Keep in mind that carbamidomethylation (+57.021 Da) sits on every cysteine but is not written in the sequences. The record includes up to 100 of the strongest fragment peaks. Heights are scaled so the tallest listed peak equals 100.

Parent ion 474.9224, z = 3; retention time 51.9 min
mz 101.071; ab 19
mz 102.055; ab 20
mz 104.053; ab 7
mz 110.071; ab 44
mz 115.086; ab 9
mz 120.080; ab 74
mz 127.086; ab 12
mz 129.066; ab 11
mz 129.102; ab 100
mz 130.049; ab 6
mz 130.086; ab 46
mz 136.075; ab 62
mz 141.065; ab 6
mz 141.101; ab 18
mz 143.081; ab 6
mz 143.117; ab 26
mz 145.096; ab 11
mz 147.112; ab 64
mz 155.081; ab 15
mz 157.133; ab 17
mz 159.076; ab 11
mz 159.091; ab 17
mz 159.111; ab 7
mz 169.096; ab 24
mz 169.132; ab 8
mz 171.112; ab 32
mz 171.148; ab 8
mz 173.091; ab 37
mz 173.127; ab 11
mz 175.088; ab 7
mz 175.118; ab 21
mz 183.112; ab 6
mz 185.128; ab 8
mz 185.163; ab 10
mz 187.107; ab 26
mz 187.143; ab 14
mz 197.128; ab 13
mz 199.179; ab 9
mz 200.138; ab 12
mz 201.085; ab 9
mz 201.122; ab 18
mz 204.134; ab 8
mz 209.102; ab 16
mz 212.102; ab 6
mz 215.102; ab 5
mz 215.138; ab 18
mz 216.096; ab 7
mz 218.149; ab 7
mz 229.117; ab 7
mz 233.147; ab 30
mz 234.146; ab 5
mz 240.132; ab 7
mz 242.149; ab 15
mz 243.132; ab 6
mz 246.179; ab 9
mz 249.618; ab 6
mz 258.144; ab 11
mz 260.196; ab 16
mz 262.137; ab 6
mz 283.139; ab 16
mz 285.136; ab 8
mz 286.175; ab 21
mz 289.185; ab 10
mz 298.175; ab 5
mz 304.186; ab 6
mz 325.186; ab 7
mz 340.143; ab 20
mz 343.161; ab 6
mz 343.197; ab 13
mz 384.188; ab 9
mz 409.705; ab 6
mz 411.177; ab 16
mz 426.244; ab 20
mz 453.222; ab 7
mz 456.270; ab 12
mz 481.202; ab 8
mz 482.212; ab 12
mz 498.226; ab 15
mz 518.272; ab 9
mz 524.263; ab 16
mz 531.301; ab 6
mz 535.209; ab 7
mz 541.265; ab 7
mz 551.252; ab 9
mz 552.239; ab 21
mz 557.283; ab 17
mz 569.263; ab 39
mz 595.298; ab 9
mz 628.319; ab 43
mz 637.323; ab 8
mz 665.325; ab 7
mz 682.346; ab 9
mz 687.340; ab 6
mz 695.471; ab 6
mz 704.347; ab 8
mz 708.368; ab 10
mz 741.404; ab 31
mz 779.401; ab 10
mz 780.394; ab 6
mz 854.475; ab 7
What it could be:
* PANTNALIAMHAAK - 99%
Chemical formula: C61H103N19O18S
Calculated mass: 1421.7449 Da
Precursor mass error: +0.3 ppm
Explained intensity: 41%
Bonds covered: 12 of 13
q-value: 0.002
Assigned peaks: 147.112 is y(1); 218.149 is y(2); 289.185 is y(3); 145.096 is y(3)^2; 426.244 is y(4); 557.283 is y(5); 628.319 is y(6); 741.404 is y(7); 169.096 is b(2); 283.139 is b(3); 384.188 is b(4); 498.226 is b(5); 569.263 is b(6); 682.346 is b(7); 129.102 is y(1)-H2O; 130.086 is y(1)-NH3; 200.138 is y(2)-H2O; 201.122 is y(2)-NH3; 481.202 is b(5)-NH3; 551.252 is b(6)-H2O; 552.239 is b(6)-NH3; 665.325 is b(7)-NH3; 141.101 is a(2); 340.143 is internal-AMH; 411.177 is internal-AMHA; 453.222 is internal-IAMH; 104.053 is immonium M; 110.071 is immonium H

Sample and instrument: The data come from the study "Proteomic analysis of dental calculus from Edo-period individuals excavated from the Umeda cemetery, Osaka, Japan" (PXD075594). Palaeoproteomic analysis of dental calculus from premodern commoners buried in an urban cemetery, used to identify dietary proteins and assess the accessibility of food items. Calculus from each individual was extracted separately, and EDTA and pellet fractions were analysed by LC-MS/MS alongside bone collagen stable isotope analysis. Conditions of this sample: organism: Homo sapiens; material: dental calculus (archaeological). Enzyme used for proteolysis: trypsin. The instrument in this experiment was Q Exactive Plus; ions were fragmented by HCD.